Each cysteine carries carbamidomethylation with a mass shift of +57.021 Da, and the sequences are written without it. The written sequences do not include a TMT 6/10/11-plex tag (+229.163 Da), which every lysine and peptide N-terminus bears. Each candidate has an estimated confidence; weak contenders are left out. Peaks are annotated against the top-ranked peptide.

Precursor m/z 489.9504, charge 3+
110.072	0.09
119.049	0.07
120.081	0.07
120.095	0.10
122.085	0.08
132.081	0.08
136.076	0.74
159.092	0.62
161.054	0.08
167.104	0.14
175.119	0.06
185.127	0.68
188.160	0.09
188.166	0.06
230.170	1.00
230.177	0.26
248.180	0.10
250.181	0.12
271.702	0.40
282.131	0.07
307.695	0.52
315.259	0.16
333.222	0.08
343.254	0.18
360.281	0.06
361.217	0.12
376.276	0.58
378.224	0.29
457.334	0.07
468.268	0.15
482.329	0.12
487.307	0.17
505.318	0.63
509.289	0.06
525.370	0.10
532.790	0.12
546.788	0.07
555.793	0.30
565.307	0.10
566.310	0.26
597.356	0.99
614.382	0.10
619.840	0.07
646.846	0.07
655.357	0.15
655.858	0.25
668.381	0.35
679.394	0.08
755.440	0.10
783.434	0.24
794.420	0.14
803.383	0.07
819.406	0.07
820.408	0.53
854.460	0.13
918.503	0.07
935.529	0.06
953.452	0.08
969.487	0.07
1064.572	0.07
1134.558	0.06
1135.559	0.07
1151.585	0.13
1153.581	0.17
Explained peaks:
136.076 → immonium Y
159.092 → immonium W
230.170 → intact tag
250.181 → b2(2+)
307.695 → b3(2+)
315.259 → a1
343.254 → b1
376.276 → y1
482.329 → b2-NH3
487.307 → y2-H2O
505.318 → y2
546.788 → b6(2+)
597.356 → b3-NH3
614.382 → b3
668.381 → y3
783.434 → b4-NH3
854.460 → y4
969.487 → y5
Ranking:
#1 IRDWYQ[Deamidated]K | 99%
Error: +0.4 ppm
Intensity explained: 52%
From protein: Keratin, type I cytoskeletal 19 (KRT19, P08727)
Location: 112-118
Species: Homo sapiens
Measured neutral mass: 1466.829 Da
Order not shown by the fragments: none

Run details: Origin (species): Homo sapiens. The sample: run type: fraction series; material: cells; fraction: 5. Proteins were subjected to digestion with trypsin. Instrument = Q Exactive HF; fragmentation = HCD.